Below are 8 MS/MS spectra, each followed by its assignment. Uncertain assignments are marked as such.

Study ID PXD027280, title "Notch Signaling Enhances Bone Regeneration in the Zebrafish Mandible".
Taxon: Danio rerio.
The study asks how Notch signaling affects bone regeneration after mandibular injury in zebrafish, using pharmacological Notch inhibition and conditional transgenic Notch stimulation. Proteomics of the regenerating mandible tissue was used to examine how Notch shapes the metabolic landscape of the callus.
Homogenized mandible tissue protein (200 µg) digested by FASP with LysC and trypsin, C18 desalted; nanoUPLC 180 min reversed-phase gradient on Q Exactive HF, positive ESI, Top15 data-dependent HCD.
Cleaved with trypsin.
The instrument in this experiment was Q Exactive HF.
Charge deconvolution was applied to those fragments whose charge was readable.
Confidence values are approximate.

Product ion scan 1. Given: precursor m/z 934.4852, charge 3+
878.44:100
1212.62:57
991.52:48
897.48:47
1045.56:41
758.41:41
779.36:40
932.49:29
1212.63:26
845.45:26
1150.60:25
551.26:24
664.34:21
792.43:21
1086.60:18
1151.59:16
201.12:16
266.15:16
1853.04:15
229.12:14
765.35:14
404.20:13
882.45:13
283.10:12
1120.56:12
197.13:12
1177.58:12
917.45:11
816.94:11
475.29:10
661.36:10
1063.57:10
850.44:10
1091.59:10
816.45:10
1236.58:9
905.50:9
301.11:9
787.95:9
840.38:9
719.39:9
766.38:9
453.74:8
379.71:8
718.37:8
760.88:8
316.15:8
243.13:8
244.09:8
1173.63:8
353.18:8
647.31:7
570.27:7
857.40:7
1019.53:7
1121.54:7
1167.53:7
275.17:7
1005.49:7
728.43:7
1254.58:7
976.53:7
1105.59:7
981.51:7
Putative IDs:
- ISGGNASGNVFYSPVSISSALAM[+15.9949]VSLGAK via the M+1 peak (prob. 90%)
Monoisotopic mass: 2799.4113 Da
Bonds covered: 11 of 28
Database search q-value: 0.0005
Observed mass: 2800.434 Da (M+1 peak)
Residues the ladder does not order: I1-S2, G3-V10, F11-Y12, P14-I17, A22-V24, S25-L26, G27-K29
Interpreted peaks: 275.17 (y_3); 475.29 (y_5); 792.43 (y_8); 905.50 (y_9); 976.53 (y_10); 1063.57 (y_11); 1150.60 (y_12); 201.12 (b_2); 857.40 (b_10); 1167.53 (b_12); 1254.58 (b_13); 728.43 (y_8-64); 1045.56 (y_11-18); 1177.58 (y_24-18(2+)); 840.38 (b_10-17); 1236.58 (b_13-18)

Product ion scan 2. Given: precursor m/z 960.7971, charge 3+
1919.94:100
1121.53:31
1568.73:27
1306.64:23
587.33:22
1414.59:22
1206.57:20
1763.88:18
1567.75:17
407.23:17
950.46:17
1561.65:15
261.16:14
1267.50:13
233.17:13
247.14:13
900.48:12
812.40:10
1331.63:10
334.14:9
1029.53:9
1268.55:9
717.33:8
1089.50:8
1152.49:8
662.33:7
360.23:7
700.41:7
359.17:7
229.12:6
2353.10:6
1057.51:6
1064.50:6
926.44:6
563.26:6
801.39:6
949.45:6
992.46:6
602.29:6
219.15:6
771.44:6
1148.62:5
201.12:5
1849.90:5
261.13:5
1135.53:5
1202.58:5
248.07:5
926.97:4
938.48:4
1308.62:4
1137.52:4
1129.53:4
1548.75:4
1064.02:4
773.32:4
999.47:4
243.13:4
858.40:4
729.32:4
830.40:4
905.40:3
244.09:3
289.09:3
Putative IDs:
- AHFFLGQC[+57.0215]QLELENYEEAIGNLQR via the M+1 peak (prob. 90%)
Monoisotopic mass: 2878.3708 Da
Bonds covered: 10 of 23
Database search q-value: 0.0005
Observed mass: 2879.369 Da (M+1 peak)
Residues the ladder does not order: A1-Q7, C8-Q9, L12-E13, N14-Y15, G20-R24
Interpreted peaks: 587.33 (y_5); 700.41 (y_6); 771.44 (y_7); 900.48 (y_8); 1029.53 (y_9); 1306.64 (y_11); 1548.75 (y_13); 801.39 (b_7); 1089.50 (b_9); 1202.58 (b_10); 1331.63 (b_11); 830.40 (y_14-18(2+))

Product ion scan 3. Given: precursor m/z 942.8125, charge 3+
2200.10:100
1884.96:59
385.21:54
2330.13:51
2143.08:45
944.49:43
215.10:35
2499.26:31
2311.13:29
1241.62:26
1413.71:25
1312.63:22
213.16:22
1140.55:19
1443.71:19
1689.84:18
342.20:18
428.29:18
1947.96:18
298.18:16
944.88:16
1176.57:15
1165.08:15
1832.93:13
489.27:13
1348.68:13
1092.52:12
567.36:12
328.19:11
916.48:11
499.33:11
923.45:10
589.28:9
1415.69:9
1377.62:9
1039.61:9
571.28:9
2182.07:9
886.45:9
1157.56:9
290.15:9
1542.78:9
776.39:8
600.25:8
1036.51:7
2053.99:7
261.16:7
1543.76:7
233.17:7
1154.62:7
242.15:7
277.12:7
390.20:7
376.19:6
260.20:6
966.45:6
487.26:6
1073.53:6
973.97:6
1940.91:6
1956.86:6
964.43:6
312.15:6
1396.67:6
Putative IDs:
- DVLGIEGPVDAAFVC[+57.0215]EDHHVVH[+57.0215]IIK (prob. 70%)
- another sequence or form (prob. 30%)
Observed mass: 2825.416 Da
Interpreted peaks: 260.20 (y_2); 567.36 (y_4); 1039.61 (y_8); 1443.71 (y_11); 1542.78 (y_12); 1689.84 (y_13); 916.48 (y_15(2+)); 973.97 (y_16(2+)); 2143.08 (y_18); 2200.10 (y_19); 1165.08 (y_20(2+)); 2499.26 (y_22); 215.10 (b_2); 328.19 (b_3); 385.21 (b_4); 1543.76 (b_15); 2182.07 (y_19-18); 2311.13 (y_20-18); 1241.62 (y_22-17(2+)); 1413.71 (precursor(2+)); 213.16 (VL internal); 290.15 (AAF internal); 312.15 (PVD internal)

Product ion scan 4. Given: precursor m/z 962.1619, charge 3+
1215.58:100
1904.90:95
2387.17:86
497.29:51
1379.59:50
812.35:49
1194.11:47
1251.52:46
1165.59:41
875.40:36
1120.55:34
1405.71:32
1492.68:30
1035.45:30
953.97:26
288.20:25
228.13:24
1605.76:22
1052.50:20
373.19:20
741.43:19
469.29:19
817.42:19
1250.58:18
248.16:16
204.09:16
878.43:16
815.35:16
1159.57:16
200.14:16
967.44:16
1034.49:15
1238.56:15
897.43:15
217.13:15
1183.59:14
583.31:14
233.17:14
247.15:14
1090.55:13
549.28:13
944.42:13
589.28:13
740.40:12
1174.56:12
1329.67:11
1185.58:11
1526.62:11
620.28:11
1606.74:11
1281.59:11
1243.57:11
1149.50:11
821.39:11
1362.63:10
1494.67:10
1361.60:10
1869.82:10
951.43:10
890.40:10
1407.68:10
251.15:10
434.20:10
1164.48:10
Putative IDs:
- FVIHPETNNLILIETDHNAYTEATK via the M+1 peak (prob. 99%)
Monoisotopic mass: 2882.4450 Da
Bonds covered: 13 of 24
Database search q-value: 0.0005
Observed mass: 2883.464 Da (M+1 peak)
Residues the ladder does not order: F1-V2, I3-H4, P5-N9, N18-Y20, T21-A23, T24-K25
Interpreted peaks: 248.16 (y_2); 549.28 (y_5); 897.43 (y_8); 1034.49 (y_9); 1149.50 (y_10); 1250.58 (y_11); 1379.59 (y_12); 1492.68 (y_13); 1605.76 (y_14); 2387.17 (y_21); 1194.11 (y_21(2+)); 247.15 (b_2); 497.29 (b_4); 1052.50 (b_9); 1165.59 (b_10); 583.31 (b_10(2+)); 1361.60 (y_12-18); 1185.58 (y_21-17(2+)); 1159.57 (b_20-17(2+)); 469.29 (a_4)

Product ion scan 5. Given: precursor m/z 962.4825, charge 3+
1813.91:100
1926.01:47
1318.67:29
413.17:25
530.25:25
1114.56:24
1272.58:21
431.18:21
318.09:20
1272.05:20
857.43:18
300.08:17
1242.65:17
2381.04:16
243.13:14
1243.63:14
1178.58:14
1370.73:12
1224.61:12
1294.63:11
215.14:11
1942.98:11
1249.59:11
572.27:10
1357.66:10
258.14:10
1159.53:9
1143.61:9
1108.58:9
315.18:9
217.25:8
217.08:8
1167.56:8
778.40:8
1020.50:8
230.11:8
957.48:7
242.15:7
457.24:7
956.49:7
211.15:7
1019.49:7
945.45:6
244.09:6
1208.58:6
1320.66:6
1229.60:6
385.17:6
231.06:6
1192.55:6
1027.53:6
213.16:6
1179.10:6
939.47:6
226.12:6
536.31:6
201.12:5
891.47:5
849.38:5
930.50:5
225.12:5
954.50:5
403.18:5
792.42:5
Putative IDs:
- DDSLVVEWKPPVYN[+0.9840]GASAVTGYFIEK (prob. 85%)
- another sequence or form (prob. 15%)
Monoisotopic mass: 2884.4171 Da
Bonds covered: 12 of 25
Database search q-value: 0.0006
Observed mass: 2884.426 Da
Residues the ladder does not order: V6-K9, P10-Y13, G15-A16, T20-Y22, F23-K26
Interpreted peaks: 536.31 (y_4); 857.43 (y_7); 956.49 (y_8); 1027.53 (y_9); 1114.56 (y_10); 1242.65 (y_12); 1357.66 (y_13); 1813.91 (y_17); 1178.58 (y_21(2+)); 231.06 (b_2); 318.09 (b_3); 431.18 (b_4); 530.25 (b_5); 258.14 (y_2-18); 939.47 (y_8-17); 1224.61 (y_12-18); 300.08 (b_3-18); 413.17 (b_4-18); 1249.59 (b_11-17); 403.18 (a_4); 201.12 (SL internal); 213.16 (LV internal); 215.14 (IE-28 internal); 225.12 (IE-18 internal); 230.11 (ASA internal); 243.13 (IE internal); 244.09 (N[+0.9840]GA internal); 315.18 (WK internal); 572.27 (PPVYN[+0.9840] internal)

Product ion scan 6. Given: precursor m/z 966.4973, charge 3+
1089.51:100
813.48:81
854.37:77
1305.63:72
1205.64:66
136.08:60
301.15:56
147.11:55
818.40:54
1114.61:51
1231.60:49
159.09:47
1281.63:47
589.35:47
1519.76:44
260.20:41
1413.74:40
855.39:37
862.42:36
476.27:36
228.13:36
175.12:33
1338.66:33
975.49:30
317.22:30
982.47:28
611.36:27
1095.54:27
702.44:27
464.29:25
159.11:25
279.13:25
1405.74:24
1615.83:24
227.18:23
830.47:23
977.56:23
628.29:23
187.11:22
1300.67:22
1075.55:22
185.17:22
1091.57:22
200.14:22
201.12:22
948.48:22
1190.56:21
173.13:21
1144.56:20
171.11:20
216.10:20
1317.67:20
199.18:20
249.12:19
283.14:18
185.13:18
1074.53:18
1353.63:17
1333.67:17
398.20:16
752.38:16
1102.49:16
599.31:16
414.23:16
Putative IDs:
- RLDIIDTTDTSVTLAWLKPEHDGGSR via the M+1 peak (prob. 90%)
Monoisotopic mass: 2895.4726 Da
Bonds covered: 8 of 25
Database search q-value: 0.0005
Observed mass: 2896.470 Da (M+1 peak)
Residues the ladder does not order: R1-T10, V12-A15, P19-E20, H21-S25
Interpreted peaks: 175.12 (y_1); 628.29 (y_6); 854.37 (y_8); 982.47 (y_9); 1095.54 (y_10); 1281.63 (y_11); 1144.56 (b_10); 1231.60 (b_11); 1615.83 (b_15); 1305.63 (y_24-17(2+)); 1413.74 (b_13-18); 159.09 (W immonium)

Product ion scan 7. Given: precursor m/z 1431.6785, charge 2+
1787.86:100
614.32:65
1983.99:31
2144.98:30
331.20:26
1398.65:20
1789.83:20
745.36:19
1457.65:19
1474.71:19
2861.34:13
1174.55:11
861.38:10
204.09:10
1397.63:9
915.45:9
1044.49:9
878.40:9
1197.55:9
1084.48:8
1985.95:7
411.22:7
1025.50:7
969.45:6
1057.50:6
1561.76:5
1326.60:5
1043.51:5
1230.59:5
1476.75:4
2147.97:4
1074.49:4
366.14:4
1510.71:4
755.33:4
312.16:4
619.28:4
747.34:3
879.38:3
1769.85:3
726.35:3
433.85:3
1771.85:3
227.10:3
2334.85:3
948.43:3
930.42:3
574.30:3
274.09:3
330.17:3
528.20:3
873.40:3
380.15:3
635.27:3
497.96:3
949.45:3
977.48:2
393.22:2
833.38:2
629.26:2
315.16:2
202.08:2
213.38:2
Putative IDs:
- VDITYDGNPVPESPFSVEGLMPADPSK via the M+1 peak (prob. 80%)
- VDITYDGN[+0.9840]PVPESPFSVEGLMPADPSK (prob. 5%)
Observed mass: 2861.342 Da (M+1 peak)
Interpreted peaks (top candidate): 331.20 (y_3); 614.32 (y_6); 745.36 (y_7); 915.45 (y_9); 1044.49 (y_10); 1230.59 (y_12); 1474.71 (y_14); 1561.76 (y_15); 1787.86 (y_17); 1983.99 (y_19); 878.40 (b_8); 1769.85 (y_17-18); 411.22 (b_4-18); 861.38 (b_8-17); 1057.50 (b_10-17); 1985.95 (b_19-18); 2861.34 (precursor); 227.10 (PE internal); 312.16 (DIT-18 internal); 330.17 (DIT internal); 380.15 (TYD internal)

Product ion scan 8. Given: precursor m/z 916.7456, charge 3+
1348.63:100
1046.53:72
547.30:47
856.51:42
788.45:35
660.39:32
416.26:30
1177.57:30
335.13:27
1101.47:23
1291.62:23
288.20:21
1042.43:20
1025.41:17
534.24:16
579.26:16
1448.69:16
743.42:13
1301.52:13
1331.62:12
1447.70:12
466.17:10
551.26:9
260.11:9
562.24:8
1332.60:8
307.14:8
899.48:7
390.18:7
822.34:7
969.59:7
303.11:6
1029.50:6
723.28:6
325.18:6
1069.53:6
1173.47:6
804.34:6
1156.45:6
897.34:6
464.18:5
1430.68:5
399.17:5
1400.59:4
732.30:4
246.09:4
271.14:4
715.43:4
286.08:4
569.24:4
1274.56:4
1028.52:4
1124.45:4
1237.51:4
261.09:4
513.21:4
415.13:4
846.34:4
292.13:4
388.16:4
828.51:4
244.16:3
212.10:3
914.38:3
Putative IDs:
- YGNMLN[+0.9840]GYQMQVGNMEEQLMQLR (prob. 95%)
Monoisotopic mass: 2747.2176 Da
Bonds covered: 16 of 22
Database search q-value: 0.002
Observed mass: 2747.215 Da
Residues the ladder does not order: Y1-N3, N6-Y8, L22-R23
Interpreted peaks: 288.20 (y_2); 416.26 (y_3); 547.30 (y_4); 660.39 (y_5); 788.45 (y_6); 1046.53 (y_8); 1177.57 (y_9); 1291.62 (y_10); 1348.63 (y_11); 1447.70 (y_12); 335.13 (b_3); 466.17 (b_4); 579.26 (b_5); 914.38 (b_8); 1042.43 (b_9); 1173.47 (b_10); 1301.52 (b_11); 1400.59 (b_12); 899.48 (y_7-18); 1028.52 (y_8-18); 1029.50 (y_8-17); 1331.62 (y_11-17); 1430.68 (y_12-17); 562.24 (b_5-17); 897.34 (b_8-17); 1025.41 (b_9-17); 1156.45 (b_10-17); 307.14 (a_3); 246.09 (NM internal); 260.11 (QM internal); 261.09 (ME internal); 271.14 (VGN internal); 292.13 (YQ internal); 303.11 (GNM internal); 388.16 (QMQ internal); 464.18 (N[+0.9840]GYQ internal); 1448.69 (y_12 13C)